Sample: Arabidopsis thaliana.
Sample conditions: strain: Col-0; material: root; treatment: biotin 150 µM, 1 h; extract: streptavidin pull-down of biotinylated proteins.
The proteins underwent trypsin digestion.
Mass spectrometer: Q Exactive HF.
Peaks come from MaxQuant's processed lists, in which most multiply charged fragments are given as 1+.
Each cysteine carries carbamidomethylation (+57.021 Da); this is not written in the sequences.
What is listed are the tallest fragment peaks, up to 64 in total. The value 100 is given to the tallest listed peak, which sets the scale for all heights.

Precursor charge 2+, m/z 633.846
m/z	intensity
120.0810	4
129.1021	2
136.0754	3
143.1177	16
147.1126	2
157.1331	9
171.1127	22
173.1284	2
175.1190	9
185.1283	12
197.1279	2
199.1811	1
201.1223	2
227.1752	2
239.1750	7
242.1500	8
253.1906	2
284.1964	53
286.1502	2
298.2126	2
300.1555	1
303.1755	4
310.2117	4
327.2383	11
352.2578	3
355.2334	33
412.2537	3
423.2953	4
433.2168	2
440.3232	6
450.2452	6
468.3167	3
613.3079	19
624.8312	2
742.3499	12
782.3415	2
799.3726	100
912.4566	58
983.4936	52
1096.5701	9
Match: GLLALGEYFQR (99%)
Mods: none
Molecular formula: C59H91N15O16
Explained intensity: 93%
Residues the ladder does not order: G1-L2
Interpreted peaks: {"imm(F)": 120.0810, "imm(Y)": 136.0754, "a2": 143.1177, "internal LA-CO": 157.1331, "b2": 171.1127, "y1": 175.1190, "internal LA": 185.1283, "internal LL-CO": 199.1811, "internal LL": 227.1752, "internal ALG": 242.1500, "b3": 284.1964, "y2-NH3": 286.1502, "internal LLA": 298.2126, "internal LGE": 300.1555, "y2": 303.1755, "a4": 327.2383, "b4": 355.2334, "y3-NH3": 433.2168, "a5": 440.3232, "y3": 450.2452, "b5": 468.3167, "y4": 613.3079, "y5": 742.3499, "y6-NH3": 782.3415, "y6": 799.3726, "y7": 912.4566, "y8": 983.4936, "y9": 1096.5701}